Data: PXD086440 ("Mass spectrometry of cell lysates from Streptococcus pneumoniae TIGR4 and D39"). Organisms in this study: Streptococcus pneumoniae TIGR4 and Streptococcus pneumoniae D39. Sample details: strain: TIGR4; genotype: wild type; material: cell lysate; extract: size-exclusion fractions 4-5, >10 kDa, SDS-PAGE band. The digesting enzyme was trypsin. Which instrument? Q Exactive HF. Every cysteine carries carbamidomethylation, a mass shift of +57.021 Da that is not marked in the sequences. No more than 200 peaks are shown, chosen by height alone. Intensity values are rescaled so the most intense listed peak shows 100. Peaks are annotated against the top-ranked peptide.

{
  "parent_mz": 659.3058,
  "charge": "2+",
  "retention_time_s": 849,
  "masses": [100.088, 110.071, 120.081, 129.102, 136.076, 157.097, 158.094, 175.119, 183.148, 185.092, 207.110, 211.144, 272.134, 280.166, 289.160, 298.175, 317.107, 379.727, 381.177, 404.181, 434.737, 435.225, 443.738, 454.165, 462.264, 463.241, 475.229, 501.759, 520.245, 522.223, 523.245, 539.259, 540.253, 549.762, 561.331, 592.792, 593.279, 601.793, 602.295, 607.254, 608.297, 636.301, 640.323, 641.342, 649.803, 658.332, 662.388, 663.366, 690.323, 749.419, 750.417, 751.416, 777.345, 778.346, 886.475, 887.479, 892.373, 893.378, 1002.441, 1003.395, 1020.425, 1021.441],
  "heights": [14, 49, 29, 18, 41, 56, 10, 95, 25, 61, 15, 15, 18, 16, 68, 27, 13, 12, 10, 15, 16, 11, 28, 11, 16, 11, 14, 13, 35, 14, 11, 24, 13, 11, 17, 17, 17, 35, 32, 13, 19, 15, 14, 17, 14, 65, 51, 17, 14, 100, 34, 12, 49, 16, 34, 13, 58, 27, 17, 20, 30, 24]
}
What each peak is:
175.119  y1 +R
289.160  y2 +N
404.181  y3 +D
475.229  y4 +A
690.323  y6 +SQ
777.345  y7 +S
892.373  y8 +D
1020.425  y9 +Q
185.092  b2 +SP
298.175  b3 +L
158.094  y1-NH3
272.134  y2-NH3
1002.441  y9-H2O
1003.395  y9-NH3
280.166  b3-H2O
523.245  b5-H2O
157.097  a2
183.148  int(PL-CO)
211.144  int(PL)
778.346  y7 isotope
893.378  y8 isotope
Peptide call: SPLQDSSQADNR 99%
Modified residues: none
Calculated mass: 1316.5957 Da
Explained intensity: 41%
Bond coverage: 9 of 11
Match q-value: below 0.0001
From protein: ATP-dependent helicase/nuclease subunit A (addA, Q04KF8)
Residues: 969-980
Species: Streptococcus pneumoniae
Residues whose order the peaks leave open: S1-P2, S7-Q8